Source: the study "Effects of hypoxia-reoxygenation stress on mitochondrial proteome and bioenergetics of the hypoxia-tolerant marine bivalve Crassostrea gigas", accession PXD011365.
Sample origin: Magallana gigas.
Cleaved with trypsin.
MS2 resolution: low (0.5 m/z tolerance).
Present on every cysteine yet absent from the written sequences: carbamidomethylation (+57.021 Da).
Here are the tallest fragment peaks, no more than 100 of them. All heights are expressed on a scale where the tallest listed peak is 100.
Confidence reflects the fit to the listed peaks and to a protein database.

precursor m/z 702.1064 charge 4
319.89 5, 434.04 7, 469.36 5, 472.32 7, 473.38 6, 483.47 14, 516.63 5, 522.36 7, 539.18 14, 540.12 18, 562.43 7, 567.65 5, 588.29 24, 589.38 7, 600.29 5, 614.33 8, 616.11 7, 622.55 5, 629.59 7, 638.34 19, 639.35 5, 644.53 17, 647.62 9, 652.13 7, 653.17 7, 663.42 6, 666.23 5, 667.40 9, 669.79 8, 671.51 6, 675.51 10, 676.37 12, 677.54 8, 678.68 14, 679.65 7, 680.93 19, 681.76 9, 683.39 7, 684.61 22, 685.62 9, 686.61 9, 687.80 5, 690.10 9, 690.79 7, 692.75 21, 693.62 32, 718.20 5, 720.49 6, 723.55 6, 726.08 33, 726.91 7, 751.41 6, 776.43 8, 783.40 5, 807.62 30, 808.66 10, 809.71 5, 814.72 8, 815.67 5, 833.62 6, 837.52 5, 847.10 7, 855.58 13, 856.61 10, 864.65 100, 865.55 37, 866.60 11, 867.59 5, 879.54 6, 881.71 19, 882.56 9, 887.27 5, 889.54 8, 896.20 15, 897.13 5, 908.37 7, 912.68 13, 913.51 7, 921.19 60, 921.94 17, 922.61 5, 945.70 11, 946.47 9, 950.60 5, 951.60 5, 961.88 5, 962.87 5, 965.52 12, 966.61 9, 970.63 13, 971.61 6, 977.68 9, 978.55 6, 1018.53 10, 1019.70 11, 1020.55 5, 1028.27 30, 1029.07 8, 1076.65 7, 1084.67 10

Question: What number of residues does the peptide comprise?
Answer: 24 residues long.

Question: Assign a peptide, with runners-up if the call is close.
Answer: KNPQAVLDVLNYYDATNKEQQEPK 99%

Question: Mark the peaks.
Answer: 644.53 y11++, 726.08 y12++, 807.62 y13++, 864.65 y14++, 921.19 y15++, 970.63 y16++, 647.62 y16+++, 1028.27 y17++, 1084.67 y18++, 539.18 b5+, 638.34 b6+, 751.41 b7+, 965.52 b9+, 483.47 b9++, 540.12 b10++, 678.68 b12++, 639.35 b6+ M+1, 966.61 b9+ M+1

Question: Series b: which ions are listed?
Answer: b5, b6, b7, b9, b10 and b12.

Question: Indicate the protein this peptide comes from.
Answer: non-specific serine/threonine protein kinase (CGI_10011096, K1QXI4), residues 107 to 130; number of other genes with the same peptide: 5.

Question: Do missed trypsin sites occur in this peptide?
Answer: 2 skipped, after K1 and K18.